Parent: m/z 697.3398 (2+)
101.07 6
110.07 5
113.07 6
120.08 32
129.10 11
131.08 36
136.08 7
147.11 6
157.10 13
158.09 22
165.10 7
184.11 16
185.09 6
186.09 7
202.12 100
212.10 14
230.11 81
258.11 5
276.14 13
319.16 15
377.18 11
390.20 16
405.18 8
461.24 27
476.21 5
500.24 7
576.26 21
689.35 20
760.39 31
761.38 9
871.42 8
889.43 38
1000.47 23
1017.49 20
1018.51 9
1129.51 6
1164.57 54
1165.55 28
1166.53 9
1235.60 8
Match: [Carbamidomethyl]-TAFQEALDAAGDK (confidence 75%)
Ions assigned: 202.12 [a2] | 230.11 [b2] | 1164.57 [y11] | 889.43 [y9] | 131.08 [a1] | 120.08 [imm. F] | 760.39 [y8] | 461.24 [y5] | 1000.47 [y10-NH3] | 576.26 [y6] | 1017.49 [y10] | 689.35 [y7] | 390.20 [y4] | 319.16 [y3] | 212.10 [b2-H2O] | 276.14 [FQ internal] | 377.18 [b3] | 129.10 [y1-H2O] | 1235.60 [y12] | 405.18 [FQE internal] | 871.42 [y9-H2O] | 500.24 [y10-H2O(2+)] | 147.11 [y1] | 101.07 [imm. Q] | 476.21 [AFQE internal] | 258.11 [QE internal]

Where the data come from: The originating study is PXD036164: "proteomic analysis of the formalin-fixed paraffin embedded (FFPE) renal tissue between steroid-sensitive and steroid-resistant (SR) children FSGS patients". The sample was prepared from Homo sapiens. Sample details: material: kidney biopsy, formalin-fixed paraffin-embedded; clinical group: focal segmental glomerulosclerosis (children). The enzyme used for digestion was trypsin. Mass spectrometer Q Exactive HF, fragmentation HCD.